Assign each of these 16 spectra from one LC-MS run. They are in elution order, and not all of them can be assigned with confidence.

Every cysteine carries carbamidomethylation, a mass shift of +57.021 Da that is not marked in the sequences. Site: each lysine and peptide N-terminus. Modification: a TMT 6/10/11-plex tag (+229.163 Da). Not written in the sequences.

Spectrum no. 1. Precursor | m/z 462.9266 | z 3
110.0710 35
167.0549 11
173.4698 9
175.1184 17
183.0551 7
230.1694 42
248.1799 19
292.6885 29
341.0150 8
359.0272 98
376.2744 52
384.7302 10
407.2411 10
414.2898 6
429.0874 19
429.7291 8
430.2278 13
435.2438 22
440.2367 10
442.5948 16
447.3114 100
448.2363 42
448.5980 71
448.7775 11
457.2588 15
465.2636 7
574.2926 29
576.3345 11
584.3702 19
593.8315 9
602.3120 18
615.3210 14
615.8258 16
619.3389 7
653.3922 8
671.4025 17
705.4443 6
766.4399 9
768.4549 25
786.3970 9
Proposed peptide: LAN(deam)QRPNSTR - 0.45; LANQ(deam)RPNSTR - 0.05
The doubt is over which residue is modified.
Explained peaks, taking the likeliest candidate: 230.1694 -> intact tag | 574.2926 -> y5 | 175.1184 -> y1 | 407.2411 -> b5++ | 429.7291 -> y7++ | 414.2898 -> b2

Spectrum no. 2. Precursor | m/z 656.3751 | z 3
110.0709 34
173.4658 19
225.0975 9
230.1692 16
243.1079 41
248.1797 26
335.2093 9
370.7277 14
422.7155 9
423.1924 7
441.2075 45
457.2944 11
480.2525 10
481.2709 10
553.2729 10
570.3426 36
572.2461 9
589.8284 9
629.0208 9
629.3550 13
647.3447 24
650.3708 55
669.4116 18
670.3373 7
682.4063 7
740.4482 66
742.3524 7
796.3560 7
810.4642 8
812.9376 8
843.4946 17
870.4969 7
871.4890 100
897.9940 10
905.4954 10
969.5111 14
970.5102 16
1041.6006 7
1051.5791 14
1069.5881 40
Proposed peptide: LPAEDRDKEGK with a sodium ion in place of a proton (+21.982 Da) (unlocalised) - 0.40
Explained peaks: 650.3708 -> precursor-H2O+++ | 230.1692 -> intact tag | 812.9376 -> y10++

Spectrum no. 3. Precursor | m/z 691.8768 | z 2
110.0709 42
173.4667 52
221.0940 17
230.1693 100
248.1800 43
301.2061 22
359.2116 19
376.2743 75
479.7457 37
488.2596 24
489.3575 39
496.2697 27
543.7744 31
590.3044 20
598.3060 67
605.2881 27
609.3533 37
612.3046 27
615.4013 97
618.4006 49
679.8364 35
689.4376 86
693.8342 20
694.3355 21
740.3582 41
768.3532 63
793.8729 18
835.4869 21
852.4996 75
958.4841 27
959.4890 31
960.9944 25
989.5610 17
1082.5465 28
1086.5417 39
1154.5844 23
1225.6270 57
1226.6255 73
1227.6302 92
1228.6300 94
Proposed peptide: ASCGYPAAK - 0.99
Taxon: Chaetomium thermophilum
Explained peaks: 230.1693 -> intact tag | 615.4013 -> y4 | 376.2743 -> y1 | 768.3532 -> b5 | 740.3582 -> a5 | 1082.5465 -> y8 | 605.2881 -> b4 | 301.2061 -> b1 | 835.4869 -> y6

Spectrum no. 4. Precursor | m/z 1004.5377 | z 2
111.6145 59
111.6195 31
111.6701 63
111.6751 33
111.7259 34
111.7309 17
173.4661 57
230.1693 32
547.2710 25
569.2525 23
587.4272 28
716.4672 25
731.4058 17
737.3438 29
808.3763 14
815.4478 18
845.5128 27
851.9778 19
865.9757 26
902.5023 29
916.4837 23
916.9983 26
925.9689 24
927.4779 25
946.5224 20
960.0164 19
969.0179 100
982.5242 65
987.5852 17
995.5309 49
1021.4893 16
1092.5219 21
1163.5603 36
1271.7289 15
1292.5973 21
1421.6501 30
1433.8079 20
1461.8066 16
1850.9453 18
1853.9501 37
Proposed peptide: no peptide assigned

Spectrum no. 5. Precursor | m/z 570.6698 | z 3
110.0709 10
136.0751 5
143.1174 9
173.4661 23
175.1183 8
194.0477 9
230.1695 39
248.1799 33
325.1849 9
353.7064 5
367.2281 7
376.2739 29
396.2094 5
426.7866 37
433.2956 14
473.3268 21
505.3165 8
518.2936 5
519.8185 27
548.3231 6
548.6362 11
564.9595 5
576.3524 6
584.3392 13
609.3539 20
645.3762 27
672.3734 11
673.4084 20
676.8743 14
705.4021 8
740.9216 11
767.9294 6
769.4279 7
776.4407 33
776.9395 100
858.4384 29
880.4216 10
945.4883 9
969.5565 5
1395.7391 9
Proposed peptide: ALEEADKPK and a sodium ion in place of a proton (+21.982 Da), position not fixed by the fragments - 0.90
Taxon: Chaetomium thermophilum
Explained peaks: 230.1695 -> intact tag | 376.2739 -> y1 | 519.8185 -> y5++ | 473.3268 -> y2 | 584.3392 -> y6++ | 672.3734 -> b4 | 880.4216 -> b6 | 705.4021 -> y8++

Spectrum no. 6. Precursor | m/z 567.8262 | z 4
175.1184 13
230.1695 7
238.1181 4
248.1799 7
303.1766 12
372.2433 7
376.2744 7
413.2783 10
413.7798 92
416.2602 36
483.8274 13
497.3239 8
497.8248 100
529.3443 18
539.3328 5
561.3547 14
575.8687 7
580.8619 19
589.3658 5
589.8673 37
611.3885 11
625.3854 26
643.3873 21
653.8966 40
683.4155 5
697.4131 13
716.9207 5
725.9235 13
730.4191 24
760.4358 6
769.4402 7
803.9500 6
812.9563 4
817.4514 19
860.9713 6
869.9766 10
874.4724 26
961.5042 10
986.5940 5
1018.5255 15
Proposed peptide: AAPKPAPSAGSGSSNILQR isolated at M+1 - 0.99
Taxon: Chaetomium thermophilum
Explained peaks: 497.8248 -> b6++ | 413.7798 -> b4++ | 653.8966 -> b10++ | 589.8673 -> b8++ | 416.2602 -> y3 | 625.3854 -> b9++ | 874.4724 -> y8 | 730.4191 -> y6 | 643.3873 -> y5 | 817.4514 -> y7 | 580.8619 -> b8-H2O++ | 529.3443 -> y4 | 1018.5255 -> y10 | 175.1184 -> y1 | 725.9235 -> b12++ | 697.4131 -> b11++ | 303.1766 -> y2 | 869.9766 -> b15++ | 961.5042 -> y9 | 230.1695 -> intact tag | 372.2433 -> b2 | 769.4402 -> b13++ | 860.9713 -> b15-H2O++ | 803.9500 -> b14-H2O++ | 760.4358 -> b13-H2O++ | 716.9207 -> b12-H2O++ | 812.9563 -> b14++

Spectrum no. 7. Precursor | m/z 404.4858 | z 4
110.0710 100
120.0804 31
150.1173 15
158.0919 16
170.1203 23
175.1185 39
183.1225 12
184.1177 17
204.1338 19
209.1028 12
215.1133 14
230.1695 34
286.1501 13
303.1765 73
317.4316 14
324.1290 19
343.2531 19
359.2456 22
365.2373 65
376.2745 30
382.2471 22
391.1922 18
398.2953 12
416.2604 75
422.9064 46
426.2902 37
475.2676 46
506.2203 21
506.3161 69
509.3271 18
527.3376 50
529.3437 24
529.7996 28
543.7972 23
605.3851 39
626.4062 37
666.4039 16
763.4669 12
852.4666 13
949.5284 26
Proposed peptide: PVTVHADHLIAGR - 0.99
Taxon: Chaetomium thermophilum
Explained peaks: 110.0710 -> imm(H) | 416.2604 -> y4 | 303.1765 -> y3 | 527.3376 -> b3 | 475.2676 -> b7++ | 175.1185 -> y1 | 626.4062 -> b4 | 426.2902 -> b2 | 230.1695 -> intact tag | 949.5284 -> b7 | 529.3437 -> y5 | 543.7972 -> b8++ | 324.1290 -> internal HAD | 509.3271 -> b3-H2O | 666.4039 -> y6 | 158.0919 -> y1-NH3 | 215.1133 -> y2-NH3 | 286.1501 -> y3-NH3 | 852.4666 -> y8 | 398.2953 -> a2 | 763.4669 -> b5 | 209.1028 -> internal HA

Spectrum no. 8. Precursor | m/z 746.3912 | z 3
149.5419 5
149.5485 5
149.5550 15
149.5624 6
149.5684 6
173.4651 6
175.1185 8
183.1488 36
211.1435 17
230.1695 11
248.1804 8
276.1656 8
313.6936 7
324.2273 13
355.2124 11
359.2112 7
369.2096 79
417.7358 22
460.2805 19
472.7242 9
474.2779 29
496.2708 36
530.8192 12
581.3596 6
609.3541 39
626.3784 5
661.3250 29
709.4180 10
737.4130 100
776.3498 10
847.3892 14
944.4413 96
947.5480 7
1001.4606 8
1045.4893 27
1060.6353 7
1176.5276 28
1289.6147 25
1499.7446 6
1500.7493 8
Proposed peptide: EHLQPILMTPADQQETR isolated at M+1 - 0.99
Taxon: Chaetomium thermophilum
Explained peaks: 737.4130 -> b4 | 944.4413 -> y8 | 369.2096 -> b4++ | 609.3541 -> b3 | 183.1488 -> internal PI-CO | 496.2708 -> b2 | 474.2779 -> b6++ | 661.3250 -> y5 | 1176.5276 -> y10 | 1045.4893 -> y9 | 1289.6147 -> y11 | 417.7358 -> b5++ | 211.1435 -> internal PI | 847.3892 -> y7 | 324.2273 -> internal PIL | 530.8192 -> b7++ | 230.1695 -> intact tag | 776.3498 -> y6 | 709.4180 -> a4 | 472.7242 -> y8++ | 276.1656 -> y2 | 1500.7493 -> y13 M+1 | 175.1185 -> y1 | 359.2112 -> b1 | 1060.6353 -> b7 | 947.5480 -> b6 | 581.3596 -> a3 | 1499.7446 -> y13

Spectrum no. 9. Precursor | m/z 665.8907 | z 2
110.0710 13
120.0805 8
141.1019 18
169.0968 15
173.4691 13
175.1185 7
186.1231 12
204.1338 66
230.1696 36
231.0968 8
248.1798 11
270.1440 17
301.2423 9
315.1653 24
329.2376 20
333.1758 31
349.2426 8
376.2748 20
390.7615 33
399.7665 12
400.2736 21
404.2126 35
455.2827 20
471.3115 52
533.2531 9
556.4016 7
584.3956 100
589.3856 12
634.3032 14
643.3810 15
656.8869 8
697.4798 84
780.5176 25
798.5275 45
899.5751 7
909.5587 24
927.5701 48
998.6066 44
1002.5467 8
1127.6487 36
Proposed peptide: VAAIYGEK, carrying a sodium ion in place of a proton (+21.982 Da) at an undetermined site - 0.90
Taxon: Chaetomium thermophilum
Explained peaks: 584.3956 -> b4 | 471.3115 -> b3 | 230.1696 -> intact tag | 400.2736 -> b2 | 376.2748 -> y1 | 329.2376 -> b1 | 301.2423 -> a1 | 656.8869 -> precursor-H2O++ | 1002.5467 -> y7 | 556.4016 -> a4

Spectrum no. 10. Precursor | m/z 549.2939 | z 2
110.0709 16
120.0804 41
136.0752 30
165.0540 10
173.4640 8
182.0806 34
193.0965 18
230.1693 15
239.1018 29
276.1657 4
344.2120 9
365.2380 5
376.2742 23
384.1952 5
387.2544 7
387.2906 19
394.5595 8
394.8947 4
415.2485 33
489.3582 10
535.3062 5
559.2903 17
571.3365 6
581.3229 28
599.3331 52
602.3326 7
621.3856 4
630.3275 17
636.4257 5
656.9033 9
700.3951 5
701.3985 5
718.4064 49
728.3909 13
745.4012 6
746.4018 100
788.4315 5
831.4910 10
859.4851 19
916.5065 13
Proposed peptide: NAPSFLGY - 0.99
Taxon: Chaetomium thermophilum
Explained peaks: 746.4018 -> b5 | 599.3331 -> b4 | 718.4064 -> a5 | 120.0804 -> imm(F) | 182.0806 -> y1 | 415.2485 -> b2 | 136.0752 -> imm(Y) | 239.1018 -> y2 | 581.3229 -> b4-H2O | 859.4851 -> b6 | 230.1693 -> intact tag | 916.5065 -> b7 | 728.3909 -> b5-H2O | 831.4910 -> a6 | 344.2120 -> b1 | 387.2544 -> a2 | 571.3365 -> a4

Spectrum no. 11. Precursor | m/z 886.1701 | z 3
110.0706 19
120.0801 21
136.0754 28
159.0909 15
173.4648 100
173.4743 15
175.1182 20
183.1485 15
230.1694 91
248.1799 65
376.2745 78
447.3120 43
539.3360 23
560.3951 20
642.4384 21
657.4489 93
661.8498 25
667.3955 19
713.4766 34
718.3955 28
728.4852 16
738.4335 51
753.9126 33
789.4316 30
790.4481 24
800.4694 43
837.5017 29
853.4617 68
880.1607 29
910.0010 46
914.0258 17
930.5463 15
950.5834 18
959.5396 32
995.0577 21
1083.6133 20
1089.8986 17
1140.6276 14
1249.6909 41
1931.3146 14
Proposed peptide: FTDENKELAAQLVAQYK isolated at M+1 - 0.99
Taxon: Chaetomium thermophilum
Explained peaks: 230.1694 -> intact tag | 376.2745 -> y1 | 853.4617 -> b11++ | 738.4335 -> y4 | 910.0010 -> b12++ | 753.9126 -> b9++ | 959.5396 -> b13++ | 789.4316 -> b10++ | 880.1607 -> precursor-NH3+++ | 837.5017 -> y5 | 718.3955 -> b8++ | 136.0754 -> imm(Y) | 661.8498 -> b7++ | 539.3360 -> y2 | 120.0801 -> imm(F) | 995.0577 -> b14++ | 667.3955 -> y3 | 950.5834 -> y6 | 1140.6276 -> b16++

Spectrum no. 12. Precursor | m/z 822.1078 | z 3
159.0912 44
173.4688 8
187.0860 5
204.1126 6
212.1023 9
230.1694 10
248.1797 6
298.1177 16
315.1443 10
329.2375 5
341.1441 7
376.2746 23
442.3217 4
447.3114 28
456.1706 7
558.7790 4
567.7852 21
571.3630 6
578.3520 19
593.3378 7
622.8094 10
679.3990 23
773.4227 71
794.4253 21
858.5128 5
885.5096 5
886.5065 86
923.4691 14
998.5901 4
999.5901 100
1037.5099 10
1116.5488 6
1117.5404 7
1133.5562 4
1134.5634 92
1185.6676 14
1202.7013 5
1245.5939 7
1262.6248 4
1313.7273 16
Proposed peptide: VLESDIIW(ox)QPNEDTMAK isolated at M+1 - 0.90
Taxon: Chaetomium thermophilum
Explained peaks: 999.5901 -> b7 | 1134.5634 -> y8 | 886.5065 -> b6 | 773.4227 -> b5 | 159.0912 -> imm(W) | 447.3114 -> y2 | 679.3990 -> y4 | 376.2746 -> y1 | 567.7852 -> y8++ | 794.4253 -> y5 | 578.3520 -> y3 | 923.4691 -> y6 | 1037.5099 -> y7 | 622.8094 -> y9-H2O++ | 230.1694 -> intact tag | 212.1023 -> internal PN | 456.1706 -> internal PNED | 341.1441 -> internal PNE | 1117.5404 -> y8-NH3 | 1245.5939 -> y9-NH3 | 571.3630 -> b3 | 1116.5488 -> y8-H2O | 329.2375 -> b1 | 858.5128 -> a6 | 442.3217 -> b2 | 1262.6248 -> y9 | 558.7790 -> y8-H2O++

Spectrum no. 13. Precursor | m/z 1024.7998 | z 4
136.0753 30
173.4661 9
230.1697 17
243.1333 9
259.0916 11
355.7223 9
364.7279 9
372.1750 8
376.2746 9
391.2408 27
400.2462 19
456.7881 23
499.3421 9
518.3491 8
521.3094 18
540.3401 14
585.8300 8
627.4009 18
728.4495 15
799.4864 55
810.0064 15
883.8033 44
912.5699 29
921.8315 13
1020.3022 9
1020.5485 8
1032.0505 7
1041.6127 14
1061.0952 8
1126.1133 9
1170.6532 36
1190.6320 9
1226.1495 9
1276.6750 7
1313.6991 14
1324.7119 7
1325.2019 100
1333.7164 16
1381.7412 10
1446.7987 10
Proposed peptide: GVLQTALEEYLPTAEMQEEDKKQEEAAK isolated at M+1 - 0.99
Taxon: Chaetomium thermophilum
Explained peaks: 1325.2019 -> y17++ | 799.4864 -> b6 | 883.8033 -> y17+++ | 1170.6532 -> b9 | 136.0753 -> imm(Y) | 912.5699 -> b7 | 627.4009 -> b4 | 230.1697 -> intact tag | 1333.7164 -> b10 | 810.0064 -> y8++ | 728.4495 -> b5 | 1041.6127 -> b8 | 540.3401 -> y8+++ | 259.0916 -> internal EE | 1381.7412 -> y18++ | 1446.7987 -> b11 | 1190.6320 -> y14++ | 499.3421 -> b3 | 1020.3022 -> precursor-NH3++++ | 376.2746 -> y1 | 1126.1133 -> y13++ | 243.1333 -> internal LE | 1226.1495 -> y15++ | 1020.5485 -> precursor-NH3++++ M+1 | 518.3491 -> y3 | 372.1750 -> internal LEE | 1276.6750 -> y16++

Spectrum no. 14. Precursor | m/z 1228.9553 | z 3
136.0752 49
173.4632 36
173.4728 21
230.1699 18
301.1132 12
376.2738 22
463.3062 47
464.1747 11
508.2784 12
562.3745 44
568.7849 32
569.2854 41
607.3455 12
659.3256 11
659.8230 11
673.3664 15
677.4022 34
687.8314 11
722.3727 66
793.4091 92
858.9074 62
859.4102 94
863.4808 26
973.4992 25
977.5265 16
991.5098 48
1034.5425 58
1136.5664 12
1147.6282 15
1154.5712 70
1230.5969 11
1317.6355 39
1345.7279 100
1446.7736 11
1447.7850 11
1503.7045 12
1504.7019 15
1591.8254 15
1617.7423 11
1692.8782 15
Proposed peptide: FMVDAPTYYGENVFITGSTP(ox)TLGNWDVSK isolated at M+1 - 0.90
Taxon: Chaetomium thermophilum
Explained peaks: 793.4091 -> b5 | 1154.5712 -> b8 | 722.3727 -> b4 | 1034.5425 -> y7 | 136.0752 -> imm(Y) | 991.5098 -> b7 | 463.3062 -> y2 | 562.3745 -> y3 | 1317.6355 -> b9 | 677.4022 -> y4 | 863.4808 -> y5 | 973.4992 -> b7-H2O | 376.2738 -> y1 | 230.1699 -> intact tag | 977.5265 -> y6 | 1147.6282 -> y8 | 1504.7019 -> b11 M+1 | 1503.7045 -> b11 | 607.3455 -> b3 | 1136.5664 -> b8-H2O | 301.1132 -> internal GEN | 508.2784 -> b2 | 1617.7423 -> b12 | 464.1747 -> internal YGEN

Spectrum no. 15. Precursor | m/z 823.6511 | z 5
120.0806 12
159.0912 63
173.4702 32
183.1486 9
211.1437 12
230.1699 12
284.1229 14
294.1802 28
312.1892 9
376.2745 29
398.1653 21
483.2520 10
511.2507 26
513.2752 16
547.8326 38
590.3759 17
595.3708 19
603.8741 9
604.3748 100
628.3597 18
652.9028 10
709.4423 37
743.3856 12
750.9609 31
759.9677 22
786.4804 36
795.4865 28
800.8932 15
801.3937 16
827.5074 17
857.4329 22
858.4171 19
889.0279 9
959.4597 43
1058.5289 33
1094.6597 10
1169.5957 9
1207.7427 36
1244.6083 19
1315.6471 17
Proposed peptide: KFSVSSIPITAWPADNLIIGEVAWVTDDHDK isolated at M+2 - 0.80; KFSVSSIPITAWPADN(deam)LIIGEVAWVTDDHDK isolated at M+1 - 0.20
The extra dalton could be deamidation or an isotope peak.
Taxon: Chaetomium thermophilum
Explained peaks, taking the likeliest candidate: 604.3748 -> b7++ | 159.0912 -> imm(W) | 959.4597 -> y6 | 547.8326 -> b6++ | 709.4423 -> b9++ | 786.4804 -> b11-H2O++ | 1207.7427 -> b7 | 1058.5289 -> y7 | 750.9609 -> b10-H2O++ | 376.2745 -> y1 | 795.4865 -> b11++ | 294.1802 -> internal PIT-H2O | 511.2507 -> internal PADNL | 759.9677 -> b10++ | 857.4329 -> y13++ | 398.1653 -> internal PADN | 1244.6083 -> y8 | 595.3708 -> b7-H2O++ | 858.4171 -> y5 | 628.3597 -> y3 | 1315.6471 -> y9 | 801.3937 -> y12++ M+1 | 800.8932 -> y12++ | 284.1229 -> internal PAD | 120.0806 -> imm(F) | 743.3856 -> y4 | 211.1437 -> internal IP | 230.1699 -> intact tag | 1094.6597 -> b6 | 652.9028 -> b8++ | 183.1486 -> internal IP-CO | 312.1892 -> internal PIT

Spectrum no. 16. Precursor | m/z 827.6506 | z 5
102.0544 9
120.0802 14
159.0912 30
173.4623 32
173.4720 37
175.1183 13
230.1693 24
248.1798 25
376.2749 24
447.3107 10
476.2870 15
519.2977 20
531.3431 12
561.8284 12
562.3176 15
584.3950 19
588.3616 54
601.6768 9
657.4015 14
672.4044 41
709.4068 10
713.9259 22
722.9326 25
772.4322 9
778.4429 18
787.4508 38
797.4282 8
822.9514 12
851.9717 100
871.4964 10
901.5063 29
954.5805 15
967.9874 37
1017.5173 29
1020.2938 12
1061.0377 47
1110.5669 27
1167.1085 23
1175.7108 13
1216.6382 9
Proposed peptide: KFEVVNPATEEVIVSVCEATEKDVDVAVAAAR isolated at M+1 - 0.90
Taxon: Chaetomium thermophilum
Explained peaks: 851.9717 -> b11++ | 588.3616 -> b6++ | 672.4044 -> b8++ | 787.4508 -> b10++ | 901.5063 -> b12++ | 722.9326 -> b9++ | 230.1693 -> intact tag | 713.9259 -> b9-H2O++ | 778.4429 -> b10-H2O++ | 120.0802 -> imm(F) | 657.4015 -> y7 | 1175.7108 -> b6 | 175.1183 -> y1 | 822.9514 -> y14++ | 531.3431 -> b5++ | 871.4964 -> y9 | 102.0544 -> imm(E) | 772.4322 -> y8

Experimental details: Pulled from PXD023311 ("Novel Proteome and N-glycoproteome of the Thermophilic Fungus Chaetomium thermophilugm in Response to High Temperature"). Origin (species): Thermochaetoides thermophila. Digested with trypsin. Measured on Q Exactive Plus (HCD).